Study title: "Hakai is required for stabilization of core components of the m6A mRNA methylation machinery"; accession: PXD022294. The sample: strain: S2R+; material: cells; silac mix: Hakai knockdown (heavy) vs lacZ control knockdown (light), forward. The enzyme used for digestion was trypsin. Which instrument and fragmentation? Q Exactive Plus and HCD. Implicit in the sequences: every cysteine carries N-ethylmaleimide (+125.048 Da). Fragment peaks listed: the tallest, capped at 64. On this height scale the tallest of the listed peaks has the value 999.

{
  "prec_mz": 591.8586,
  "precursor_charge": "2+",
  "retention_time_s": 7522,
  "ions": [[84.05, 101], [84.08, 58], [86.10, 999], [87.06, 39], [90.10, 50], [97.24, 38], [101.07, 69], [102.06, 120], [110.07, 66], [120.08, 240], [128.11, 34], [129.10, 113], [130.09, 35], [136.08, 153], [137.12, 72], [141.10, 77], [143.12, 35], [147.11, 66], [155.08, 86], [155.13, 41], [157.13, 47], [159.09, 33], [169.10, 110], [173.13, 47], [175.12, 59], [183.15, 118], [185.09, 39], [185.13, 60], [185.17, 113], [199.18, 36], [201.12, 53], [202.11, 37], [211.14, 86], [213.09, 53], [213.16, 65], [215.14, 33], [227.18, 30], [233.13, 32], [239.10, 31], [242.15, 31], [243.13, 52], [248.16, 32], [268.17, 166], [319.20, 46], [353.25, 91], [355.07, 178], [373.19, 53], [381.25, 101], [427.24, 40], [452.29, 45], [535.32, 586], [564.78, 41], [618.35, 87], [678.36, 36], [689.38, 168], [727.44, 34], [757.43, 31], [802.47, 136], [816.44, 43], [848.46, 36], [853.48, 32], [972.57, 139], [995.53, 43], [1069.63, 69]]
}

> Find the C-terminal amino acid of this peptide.
Lysine (K).

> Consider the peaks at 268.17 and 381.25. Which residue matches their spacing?
With a residue mass of 113.08, leucine or isoleucine (L/I) matches the gap of 113.08.

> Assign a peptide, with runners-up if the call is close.
  IPGLLAALDATK	almost certain

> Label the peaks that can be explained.
y1 = 147.11; y2 = 248.16; y3 = 319.20; y6 = 618.35; y7 = 689.38; y8 = 802.47; y10 = 972.57; y11 = 1069.63; y11++ = 535.32; b2 = 211.14; b3 = 268.17; b4 = 381.25; y1-H2O = 129.10; y1-NH3 = 130.09; a2 = 183.15; a4 = 353.25; int(PG) = 155.08; int(LA-CO) = 157.13; int(LA) = 185.13; int(LL-CO) = 199.18; int(LL) = 227.18; int(PGLLA) = 452.29; imm(K-NH3) = 84.08; imm(L/I) = 86.10